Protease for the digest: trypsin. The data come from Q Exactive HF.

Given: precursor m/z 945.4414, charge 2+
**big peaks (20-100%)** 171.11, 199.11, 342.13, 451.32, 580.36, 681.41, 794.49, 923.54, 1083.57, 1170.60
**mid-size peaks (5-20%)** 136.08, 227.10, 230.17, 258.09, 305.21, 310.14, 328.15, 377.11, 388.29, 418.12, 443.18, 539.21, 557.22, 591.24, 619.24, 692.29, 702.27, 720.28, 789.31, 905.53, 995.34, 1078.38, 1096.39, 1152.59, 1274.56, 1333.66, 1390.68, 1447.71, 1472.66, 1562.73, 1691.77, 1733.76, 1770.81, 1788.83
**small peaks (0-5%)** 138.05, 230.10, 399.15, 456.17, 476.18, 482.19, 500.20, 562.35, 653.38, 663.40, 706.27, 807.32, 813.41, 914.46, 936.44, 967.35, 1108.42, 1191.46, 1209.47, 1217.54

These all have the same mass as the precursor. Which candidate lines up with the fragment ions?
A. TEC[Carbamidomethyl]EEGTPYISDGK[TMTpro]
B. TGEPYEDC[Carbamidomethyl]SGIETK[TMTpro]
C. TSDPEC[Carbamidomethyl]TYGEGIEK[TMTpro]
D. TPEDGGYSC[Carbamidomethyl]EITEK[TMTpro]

TPEDGGYSC[Carbamidomethyl]EITEK[TMTpro], candidate D. Matching b and y ions: 2 for A, 6 for B, 3 for C and 23 for D.

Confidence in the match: 0.99
Assigned peaks:
y1 451.32
y2 580.36
y3 681.41
y4 794.49
y5 923.54
y6 1083.57
y7 1170.60
y8 1333.66
y9 1390.68
y10 1447.71
y11 1562.73
y12 1691.77
y13 1788.83
b2 199.11
b3 328.15
b4 443.18
b5 500.20
b6 557.22
b7 720.28
b8 807.32
b9 967.35
b10 1096.39
b11 1209.47
y2-H2O 562.35
y3-H2O 663.40
y5-H2O 905.53
y7-H2O 1152.59
y13-H2O 1770.81
b3-H2O 310.14
b5-H2O 482.19
b6-H2O 539.21
b7-H2O 702.27
b8-H2O 789.31
b10-H2O 1078.38
b11-H2O 1191.46
a2 171.11
a7 692.29
prec-H2O 2+ 936.44
int. PE 227.10
int. PED 342.13
int. SC[Carbamidomethyl]E 377.11
int. PEDG 399.15
int. PEDGG 456.17
int. PEDGGY 619.24
imm(Y) 136.08
whole tag 305.21